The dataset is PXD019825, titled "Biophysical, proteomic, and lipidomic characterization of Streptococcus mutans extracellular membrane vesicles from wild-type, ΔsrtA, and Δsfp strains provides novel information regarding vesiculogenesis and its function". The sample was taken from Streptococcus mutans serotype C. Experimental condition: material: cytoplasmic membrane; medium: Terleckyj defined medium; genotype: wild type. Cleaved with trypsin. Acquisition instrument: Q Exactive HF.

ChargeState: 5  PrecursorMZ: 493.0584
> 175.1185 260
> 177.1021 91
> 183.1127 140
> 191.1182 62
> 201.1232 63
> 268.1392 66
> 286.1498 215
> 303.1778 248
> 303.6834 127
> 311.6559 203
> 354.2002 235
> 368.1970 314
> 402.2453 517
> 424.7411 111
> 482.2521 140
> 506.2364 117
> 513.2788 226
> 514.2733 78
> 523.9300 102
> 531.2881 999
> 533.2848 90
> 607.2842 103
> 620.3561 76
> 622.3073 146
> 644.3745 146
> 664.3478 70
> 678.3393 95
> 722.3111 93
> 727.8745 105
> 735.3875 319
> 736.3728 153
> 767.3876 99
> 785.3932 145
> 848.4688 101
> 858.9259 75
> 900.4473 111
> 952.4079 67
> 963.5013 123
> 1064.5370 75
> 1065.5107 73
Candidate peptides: {"DHRVNIIDTPGHVDFTIEVQR": "99%"}
Modified residues: none; Elemental formula: C107H169N33O34; Monoisotopic mass: 2460.2510 Da; Error: +1.9 ppm; Intensity explained: 74%; Bonds covered: 14 of 20; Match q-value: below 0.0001; Protein match: Elongation factor G (fusA, Q8DVV4); Taxon: Streptococcus mutans; Residues the ladder does not order: D1-N5, P10-H12
Fragment assignments: 175.1185 (y1); 286.1498 (y2-NH3); 303.1778 (y2); 311.6559 (b5++); 368.1970 (b6++); 402.2453 (y3); 424.7411 (b7++); 482.2521 (b8++); 506.2364 (internal PGHVD); 513.2788 (y4-H2O); 523.9300 (b14+++); 531.2881 (y4); 622.3073 (b5); 644.3745 (y5); 678.3393 (b12++); 727.8745 (b13++); 735.3875 (b6); 785.3932 (b14++); 848.4688 (b7); 858.9259 (b15++); 900.4473 (b16-H2O++); 963.5013 (b8); 1064.5370 (b9)